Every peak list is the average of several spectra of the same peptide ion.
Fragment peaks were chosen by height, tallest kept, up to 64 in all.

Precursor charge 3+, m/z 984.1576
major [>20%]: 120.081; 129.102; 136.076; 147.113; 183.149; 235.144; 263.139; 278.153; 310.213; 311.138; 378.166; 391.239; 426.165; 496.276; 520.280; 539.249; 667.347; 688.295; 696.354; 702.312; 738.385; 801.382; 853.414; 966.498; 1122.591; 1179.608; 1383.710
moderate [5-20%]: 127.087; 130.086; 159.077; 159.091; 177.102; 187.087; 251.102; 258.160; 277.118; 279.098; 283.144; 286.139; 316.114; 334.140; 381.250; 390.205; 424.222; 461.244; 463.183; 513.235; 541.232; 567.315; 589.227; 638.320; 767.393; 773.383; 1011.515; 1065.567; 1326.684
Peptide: YVDYFLPIVADAEAGFGGVLN(deam)AFELMK
Chance of being right: 99%
Runners-up: none
Elemental formula: C140H204N28O40S | Matched intensity: 88% | Protein: Isocitrate lyase (aceA, P0A9G6) | Protein positions: 147-173
Annotated peaks: [(120.081, "Imm-F"), (129.102, "y(1)-18"), (130.086, "y(1)-17"), (136.076, "Imm-Y"), (147.113, "y(1)"), (235.144, "a(2)"), (251.102, "int. DY-28"), (263.139, "b(2)"), (277.118, "int. FE"), (278.153, "y(2)"), (279.098, "int. DY"), (283.144, "int. YF-28"), (286.139, "int. VAD"), (310.213, "int. PIV"), (311.138, "int. YF"), (316.114, "int. DAE"), (334.140, "int. N(deam)AF"), (378.166, "b(3)"), (381.250, "int. PIVA"), (390.205, "int. FEL"), (391.239, "y(3)"), (424.222, "int. YFL"), (426.165, "int. DYF"), (461.244, "int. AFEL"), (463.183, "int. N(deam)AFE"), (496.276, "int. PIVAD"), (513.235, "a(4)"), (520.280, "y(4)"), (539.249, "int. DYFL"), (541.232, "b(4)"), (567.315, "int. PIVADA"), (667.347, "y(5)"), (688.295, "b(5)"), (738.385, "y(6)"), (773.383, "a(6)"), (801.382, "b(6)"), (853.414, "y(7)"), (966.498, "y(8)"), (1011.515, "b(8)"), (1065.567, "y(9)"), (1122.591, "y(10)"), (1179.608, "y(11)"), (1326.684, "y(12)"), (1383.710, "y(13)")]

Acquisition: The biological material was derived from Escherichia coli. Precursor fragmentation: HCD.